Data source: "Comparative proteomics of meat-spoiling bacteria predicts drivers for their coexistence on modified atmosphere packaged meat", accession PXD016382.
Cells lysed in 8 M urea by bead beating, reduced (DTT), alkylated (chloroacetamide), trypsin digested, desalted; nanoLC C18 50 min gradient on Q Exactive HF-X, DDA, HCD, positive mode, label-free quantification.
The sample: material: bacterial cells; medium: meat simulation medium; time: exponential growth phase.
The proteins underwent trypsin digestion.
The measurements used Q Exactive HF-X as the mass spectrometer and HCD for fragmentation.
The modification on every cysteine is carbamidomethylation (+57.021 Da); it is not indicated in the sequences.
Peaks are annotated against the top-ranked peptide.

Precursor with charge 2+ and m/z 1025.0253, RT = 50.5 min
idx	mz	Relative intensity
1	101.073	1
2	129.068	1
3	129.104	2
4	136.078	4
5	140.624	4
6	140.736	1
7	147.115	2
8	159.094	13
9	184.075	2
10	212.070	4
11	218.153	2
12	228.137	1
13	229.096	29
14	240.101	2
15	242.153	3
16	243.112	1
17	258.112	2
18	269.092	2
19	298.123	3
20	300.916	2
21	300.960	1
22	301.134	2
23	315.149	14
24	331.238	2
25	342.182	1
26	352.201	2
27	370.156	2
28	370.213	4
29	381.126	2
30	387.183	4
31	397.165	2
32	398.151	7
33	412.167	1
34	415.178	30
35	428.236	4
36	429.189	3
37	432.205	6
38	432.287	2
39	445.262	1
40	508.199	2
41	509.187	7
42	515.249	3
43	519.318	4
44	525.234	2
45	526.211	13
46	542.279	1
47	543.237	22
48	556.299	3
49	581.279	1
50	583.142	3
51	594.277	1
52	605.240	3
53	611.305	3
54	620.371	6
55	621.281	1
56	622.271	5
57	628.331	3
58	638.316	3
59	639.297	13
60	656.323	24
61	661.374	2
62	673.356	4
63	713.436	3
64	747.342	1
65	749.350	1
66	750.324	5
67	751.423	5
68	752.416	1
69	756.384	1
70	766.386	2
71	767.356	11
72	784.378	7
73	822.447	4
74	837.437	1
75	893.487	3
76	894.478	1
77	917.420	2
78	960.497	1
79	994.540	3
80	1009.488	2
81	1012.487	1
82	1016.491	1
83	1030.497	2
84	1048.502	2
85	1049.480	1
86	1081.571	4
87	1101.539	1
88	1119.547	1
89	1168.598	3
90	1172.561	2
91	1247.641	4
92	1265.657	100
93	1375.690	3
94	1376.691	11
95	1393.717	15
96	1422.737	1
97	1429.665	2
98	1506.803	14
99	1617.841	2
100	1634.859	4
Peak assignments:
147.12 → y1 +K
218.15 → y2 +A
331.24 → y3 +L
432.29 → y4 +T
519.32 → y5 +S
620.37 → y6 +T
822.45 → y8 +AM
893.49 → y9 +A
994.54 → y10 +T
1081.57 → y11 +S
1168.60 → y12 +S
1265.66 → y13 +P
1393.72 → y14 +Q
1506.80 → y15 +L
1634.86 → y16 +Q
229.10 → b2 +NN
415.18 → b3 +W
543.24 → b4 +Q
656.32 → b5 +L
784.38 → b6 +Q
1429.67 → b13
129.10 → y1-18
1247.64 → y13-18
1376.69 → y14-17
1617.84 → y16-17
212.07 → b2-17
397.17 → b3-18
398.15 → b3-17
526.21 → b4-17
638.32 → b5-18
639.30 → b5-17
767.36 → b6-17
387.18 → a3
628.33 → a5
756.38 → a6
242.15 → internal-QL
301.13 → internal-NW
315.15 → internal-WQ
370.21 → internal-QLQ
428.24 → internal-WQL
515.25 → internal-PSSTAA
542.28 → internal-NWQL
101.07 → imm Q
159.09 → imm W
Call: NNWQLQPSSTAAMTSTLAK - near certain
PTMs: none | Elemental formula: C87H141N25O30S | Explained intensity: 76% | Protein: Glycine betaine ABC transporter substrate-binding protein (RAK27_16960, A0AAW9K3H3) | Location: 66-84 | Taxon: Carnobacterium maltaromaticum | Observed mass: 2048.036 Da | Residues whose order the peaks leave open: A12-M13